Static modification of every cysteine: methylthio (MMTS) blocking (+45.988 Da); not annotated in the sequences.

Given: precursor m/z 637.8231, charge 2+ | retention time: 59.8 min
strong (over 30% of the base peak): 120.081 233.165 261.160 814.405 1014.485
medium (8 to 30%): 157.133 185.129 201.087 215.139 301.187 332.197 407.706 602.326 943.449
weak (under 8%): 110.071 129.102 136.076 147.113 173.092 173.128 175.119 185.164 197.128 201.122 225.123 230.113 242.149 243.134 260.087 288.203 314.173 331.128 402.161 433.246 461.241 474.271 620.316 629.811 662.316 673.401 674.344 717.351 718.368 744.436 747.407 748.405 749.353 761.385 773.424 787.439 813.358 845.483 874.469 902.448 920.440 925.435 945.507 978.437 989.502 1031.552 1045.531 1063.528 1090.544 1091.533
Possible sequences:
  FLAEPDGAGELR, 99%
Mods: none
Formula: C56H87N15O19
Explained intensity: 73%
Cleavages seen: 8 of 11
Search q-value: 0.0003
Source protein: Kelch-like family member 40 (Klhl40, D4AA43)
Taxon: Rattus norvegicus
Measured neutral mass: 1273.632 Da
Residues the ladder does not order: F1-L2, G7-A8, G9-E10
Ion assignments: 814.405 is y8, 1014.485 is y10, 233.165 is a2, 261.160 is b2, 120.081 is Imm-F, 602.326 is y6, 332.197 is b3, 407.706 is y8(2+), 943.449 is y9, 201.087 is int. AE, 215.139 is int. EL-CO, 157.133 is int. LA-CO, 185.129 is int. LA, 175.119 is y1, 717.351 is y7, 461.241 is b4, 474.271 is y4, 433.246 is a4, 288.203 is y2, 314.173 is int. LAE, 173.092 is int. AE-CO, 225.123 is int. EL-H2O, 925.435 is y9-H2O, 243.134 is int. EL

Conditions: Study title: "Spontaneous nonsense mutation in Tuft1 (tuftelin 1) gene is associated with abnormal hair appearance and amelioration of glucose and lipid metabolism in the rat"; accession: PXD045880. The sample material stems from Rattus norvegicus. Recorded for this sample: strain: BXH6 recombinant inbred; material: liver; genotype: Tuft1 nonsense mutant. Enzyme used for proteolysis: trypsin. The instrument in this experiment was Orbitrap Exploris 480; ions were fragmented by HCD.